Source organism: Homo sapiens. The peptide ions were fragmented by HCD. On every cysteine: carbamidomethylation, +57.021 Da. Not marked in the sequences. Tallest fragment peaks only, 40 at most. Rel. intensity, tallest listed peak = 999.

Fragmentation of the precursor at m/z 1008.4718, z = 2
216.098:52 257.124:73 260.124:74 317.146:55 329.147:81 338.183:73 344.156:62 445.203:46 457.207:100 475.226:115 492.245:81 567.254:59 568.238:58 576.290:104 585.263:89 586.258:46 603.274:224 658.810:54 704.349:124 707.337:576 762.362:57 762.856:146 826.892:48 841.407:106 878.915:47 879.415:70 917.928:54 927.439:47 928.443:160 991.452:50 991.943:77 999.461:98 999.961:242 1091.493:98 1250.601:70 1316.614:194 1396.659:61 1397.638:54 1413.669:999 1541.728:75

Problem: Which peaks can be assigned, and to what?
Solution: 1413.669 = y11, 707.337 = y11(2+), 999.961 = precursor-NH3(2+), 603.274 = b6, 1316.614 = y10, 928.443 = y7, 762.856 = y12-NH3(2+), 704.349 = y5, 841.407 = y6, 576.290 = y4, 457.207 = b5-H2O, 999.461 = precursor-H2O(2+), 585.263 = b6-H2O, 329.147 = b4-H2O, 260.124 = b3, 338.183 = y2, 257.124 = internal-QQ, 879.415 = y14(2+) iso1, 344.156 = internal-SQQ, 317.146 = internal-TSQ, 917.928 = b16(2+), 658.810 = y10(2+), 216.098 = internal-SQ, 878.915 = y14(2+), 445.203 = internal-TSQQ

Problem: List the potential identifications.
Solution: SATSQQPPQYSHQTHRY
Confidence: 99%

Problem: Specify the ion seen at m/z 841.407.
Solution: m/z 841.407: y6, the last 6 residues (HQTHRY), charge 1+.

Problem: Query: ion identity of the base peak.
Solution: At m/z 1413.669 the ion is y11, which denotes the last 11 residues (PPQYSHQTHRY), charge 1+.

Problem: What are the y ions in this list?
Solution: y2, y4, y5, y6, y7, y10, y11 and y14.

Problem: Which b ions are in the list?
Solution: b3, b6 and b16.